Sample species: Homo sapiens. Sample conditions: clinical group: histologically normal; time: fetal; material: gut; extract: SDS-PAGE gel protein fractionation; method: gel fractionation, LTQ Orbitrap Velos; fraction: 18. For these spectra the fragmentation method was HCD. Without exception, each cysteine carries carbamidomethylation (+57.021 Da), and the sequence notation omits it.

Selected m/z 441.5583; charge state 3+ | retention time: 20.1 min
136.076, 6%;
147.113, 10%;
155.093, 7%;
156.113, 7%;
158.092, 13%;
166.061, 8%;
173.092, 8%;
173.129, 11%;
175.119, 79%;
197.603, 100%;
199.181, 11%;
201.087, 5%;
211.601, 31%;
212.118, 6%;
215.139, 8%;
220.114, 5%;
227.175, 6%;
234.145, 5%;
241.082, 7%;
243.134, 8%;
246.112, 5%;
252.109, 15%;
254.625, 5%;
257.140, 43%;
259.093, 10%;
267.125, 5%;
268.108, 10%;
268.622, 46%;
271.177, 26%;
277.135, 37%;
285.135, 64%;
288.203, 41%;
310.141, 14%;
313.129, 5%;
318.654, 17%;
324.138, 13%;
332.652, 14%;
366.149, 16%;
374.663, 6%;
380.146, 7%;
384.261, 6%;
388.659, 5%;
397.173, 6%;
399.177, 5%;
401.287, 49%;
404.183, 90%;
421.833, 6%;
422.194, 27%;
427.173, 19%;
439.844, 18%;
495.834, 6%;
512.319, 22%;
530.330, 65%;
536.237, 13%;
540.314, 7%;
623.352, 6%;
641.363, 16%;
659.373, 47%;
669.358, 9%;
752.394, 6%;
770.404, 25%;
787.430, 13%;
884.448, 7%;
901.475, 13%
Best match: HFHNQEELLR, probability 99%
Precursor error: +0.3 ppm | Explained intensity: 69% | Bonds covered: 8 of 9 | Precursor neutral mass: 1321.653 Da | Order not fixed by the main ion series: H1-F2
Ions assigned: {"b3-H2O+": 404.18, "y1+": 175.12, "y4+": 530.33, "b2+": 285.14, "y3+": 401.29, "y5+": 659.37, "b4++": 268.62, "a2+": 257.14, "y2+": 288.20, "b3++": 211.60, "b3+": 422.19, "y2-NH3+": 271.18, "y6-NH3+": 770.40, "y4-H2O+": 512.32, "y5-H2O+": 641.36, "int. HN": 252.11, "b5++": 332.65, "y1-NH3+": 158.09, "b5-NH3++": 324.14, "y7+": 901.48, "y6+": 787.43, "b4+": 536.24, "int. LL-CO": 199.18, "int. EE": 259.09, "int. EL-CO": 215.14, "int. EL": 243.13, "int. EE-H2O": 241.08, "y7-NH3+": 884.45, "y3-NH3+": 384.26, "int. LL": 227.18, "b6++": 397.17, "int. FHN": 399.18, "b2-H2O+": 267.13, "b6-NH3++": 388.66}